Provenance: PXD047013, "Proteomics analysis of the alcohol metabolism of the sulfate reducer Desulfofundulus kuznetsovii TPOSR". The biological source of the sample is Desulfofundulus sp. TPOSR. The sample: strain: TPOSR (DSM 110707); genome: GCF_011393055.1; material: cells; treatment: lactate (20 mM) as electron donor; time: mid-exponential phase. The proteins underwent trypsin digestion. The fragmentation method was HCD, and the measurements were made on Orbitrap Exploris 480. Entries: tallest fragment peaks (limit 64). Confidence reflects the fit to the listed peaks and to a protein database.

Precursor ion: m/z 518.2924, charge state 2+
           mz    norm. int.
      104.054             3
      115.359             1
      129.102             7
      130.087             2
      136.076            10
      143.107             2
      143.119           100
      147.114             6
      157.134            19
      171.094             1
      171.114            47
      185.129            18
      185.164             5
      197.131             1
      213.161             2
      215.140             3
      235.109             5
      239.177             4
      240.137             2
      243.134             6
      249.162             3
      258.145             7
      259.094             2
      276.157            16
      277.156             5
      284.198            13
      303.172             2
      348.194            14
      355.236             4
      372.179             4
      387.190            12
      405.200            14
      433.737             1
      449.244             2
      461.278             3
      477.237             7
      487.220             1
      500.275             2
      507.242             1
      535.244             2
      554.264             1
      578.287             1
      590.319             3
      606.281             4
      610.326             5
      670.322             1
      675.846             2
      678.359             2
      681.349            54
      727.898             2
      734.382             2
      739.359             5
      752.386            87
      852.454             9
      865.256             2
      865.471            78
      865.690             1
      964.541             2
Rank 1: AVIAYLEEK (prob. 0.99)
PTMs: none
Chemical formula: C48H78N10O15
Precursor error: +5.2 ppm
Matched intensity: 90%
Cleavages seen: 7 of 8
Protein match: Leucine--tRNA ligase (leuS, A0A1M6FH36)
Neutral mass: 1034.570 Da
Labelled peaks: y1-H2O (129.10) | y1-NH3 (130.09) | imm. Y (136.08) | a2 (143.12) | y1 (147.11) | int. IA-CO (157.13) | b2 (171.11) | int. IA (185.13) | int. VI-CO (185.16) | int. VI (213.16) | int. LE-CO (215.14) | int. AY (235.11) | int. LE (243.13) | int. YL-CO (249.16) | y2-H2O (258.15) | int. EE (259.09) | y2 (276.16) | int. YL (277.16) | b3 (284.20) | int. IAY (348.19) | b4 (355.24) | int. LEE (372.18) | y3-H2O (387.19) | y3 (405.20) | int. IAYL (461.28) | int. AYLE (477.24) | y4-H2O (500.28) | int. YLEE (535.24) | y5 (681.35) | y6-H2O (734.38) | y6 (752.39) | y7 (865.47) | y8 (964.54)